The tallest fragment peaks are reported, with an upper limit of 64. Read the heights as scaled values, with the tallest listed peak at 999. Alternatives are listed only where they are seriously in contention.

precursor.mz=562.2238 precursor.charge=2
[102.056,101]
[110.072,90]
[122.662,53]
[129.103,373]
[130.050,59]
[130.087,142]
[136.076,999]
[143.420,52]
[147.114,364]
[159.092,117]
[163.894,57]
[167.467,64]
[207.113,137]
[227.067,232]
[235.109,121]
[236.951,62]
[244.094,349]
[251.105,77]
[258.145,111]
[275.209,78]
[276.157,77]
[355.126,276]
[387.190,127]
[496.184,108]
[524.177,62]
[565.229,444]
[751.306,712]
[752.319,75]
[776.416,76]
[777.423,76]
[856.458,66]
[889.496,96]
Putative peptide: ENQ[+0.9840]WC[+57.0215]EEK
Probability correct: 0.60
Runners-up: EN[+0.9840]QWC[+57.0215]EEK (0.35)
These differ only in where the modification sits.
Source protein: S-phase kinase-associated protein 1 (SKP1, P63208)
Residues: 156-163
Organism: Homo sapiens
Observed mass: 1122.433 Da
Explained peaks (best match):
| m/z | ion |
|---|---|
| 751.306 | y_5 |
| 565.229 | y_4 |
| 129.103 | y_1-H2O |
| 147.114 | y_1 |
| 244.094 | b_2 |
| 355.126 | b_3-H2O |
| 227.067 | b_2-NH3 |
| 130.087 | y_1-NH3 |
| 387.190 | y_3-H2O |
| 159.092 | immonium W |
| 258.145 | y_2-H2O |
| 102.056 | a_1 |
| 276.157 | y_2 |

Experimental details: The sample is from Homo sapiens. Sample conditions: material: cell line. Proteolysis was carried out with trypsin. Dissociation method: HCD.